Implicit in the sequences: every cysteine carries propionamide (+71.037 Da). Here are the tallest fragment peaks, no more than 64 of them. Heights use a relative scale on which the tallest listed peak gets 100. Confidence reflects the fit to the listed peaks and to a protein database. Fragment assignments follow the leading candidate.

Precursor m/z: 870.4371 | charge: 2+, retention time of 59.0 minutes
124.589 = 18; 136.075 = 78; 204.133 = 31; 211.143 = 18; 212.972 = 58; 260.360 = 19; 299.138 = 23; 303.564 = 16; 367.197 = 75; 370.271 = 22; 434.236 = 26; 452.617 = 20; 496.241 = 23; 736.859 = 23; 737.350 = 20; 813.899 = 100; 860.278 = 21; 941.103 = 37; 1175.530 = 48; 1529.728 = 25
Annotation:
813.899  y15(2+)
136.075  Y immonium
367.197  y3
1175.530  y10
204.133  y2
1529.728  y14
496.241  y4
736.859  y13(2+)
211.143  b2
Proposed peptide: LPGPTVCASYALEYGK
Estimated confidence: 0.90
Close rivals: none close
Formula: C79H122N18O24S; Calculated monoisotopic mass: 1738.8600 Da; Matched intensity: 60%; Backbone bonds with an ion: 7 of 15; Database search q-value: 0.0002; Organism: Bos taurus; Observed mass: 1738.860 Da; Order taken from the database: P4-V6, C7-L12, G15-K16

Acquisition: The sample material stems from Bos taurus. Sample conditions: strain: German Holstein; material: kidney cortex and medulla; medium: total mixed ration, 15% crude protein. Peptides were produced with trypsin as the protease. Mass spectrometer used: Q Exactive HF.